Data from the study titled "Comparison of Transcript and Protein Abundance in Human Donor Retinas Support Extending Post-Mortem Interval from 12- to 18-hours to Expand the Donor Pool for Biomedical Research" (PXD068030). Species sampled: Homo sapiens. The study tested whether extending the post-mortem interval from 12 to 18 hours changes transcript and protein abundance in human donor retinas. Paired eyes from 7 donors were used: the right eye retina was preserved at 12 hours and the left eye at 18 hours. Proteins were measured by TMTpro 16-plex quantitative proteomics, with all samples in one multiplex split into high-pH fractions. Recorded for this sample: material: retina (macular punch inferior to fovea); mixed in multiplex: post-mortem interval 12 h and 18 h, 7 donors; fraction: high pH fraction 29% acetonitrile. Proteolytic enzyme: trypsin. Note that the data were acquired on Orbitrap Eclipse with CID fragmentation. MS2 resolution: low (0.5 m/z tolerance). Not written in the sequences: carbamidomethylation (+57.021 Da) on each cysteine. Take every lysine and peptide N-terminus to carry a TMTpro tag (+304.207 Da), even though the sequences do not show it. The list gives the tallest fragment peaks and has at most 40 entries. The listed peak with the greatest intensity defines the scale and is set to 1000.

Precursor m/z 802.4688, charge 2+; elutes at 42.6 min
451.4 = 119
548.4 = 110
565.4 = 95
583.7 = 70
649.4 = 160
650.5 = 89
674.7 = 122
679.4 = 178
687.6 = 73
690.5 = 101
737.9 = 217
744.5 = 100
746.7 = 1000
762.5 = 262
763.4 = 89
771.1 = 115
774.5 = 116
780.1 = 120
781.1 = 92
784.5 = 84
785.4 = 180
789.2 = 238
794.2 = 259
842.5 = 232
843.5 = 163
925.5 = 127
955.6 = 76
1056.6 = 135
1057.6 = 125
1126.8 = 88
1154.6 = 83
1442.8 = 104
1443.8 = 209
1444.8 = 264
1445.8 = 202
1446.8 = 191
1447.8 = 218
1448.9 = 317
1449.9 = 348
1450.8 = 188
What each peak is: {"451.4": "y1 +K", "565.4": "y2 +N", "679.4": "y3 +N", "842.5": "y4 +Y", "955.6": "y5 +I", "1056.6": "y6 +T", "548.4": "b3 +GSV", "649.4": "b4 +T", "762.5": "b5 +I", "925.5": "b6 +Y", "744.5": "b5-18", "650.5": "b4 isotope", "763.4": "b5 isotope", "843.5": "y4 isotope"}
Suggested sequence: GSVTIYNNK (confidence 0.99)
Modifications: only the fixed ones
Molecular formula: C59[13C]14H120N14[15N]4O21
Theoretical neutral mass: 1602.9227 Da
Matched intensity: 27%
Cleavages seen: 6 of 8
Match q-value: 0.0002
Protein match: ABC-type organic anion transporter ABCA8 (ABCA8, O94911)
Position in protein: 538-546
Organism: Homo sapiens
Precursor neutral mass: 1602.923 Da
Residues whose order the peaks leave open: G1-V3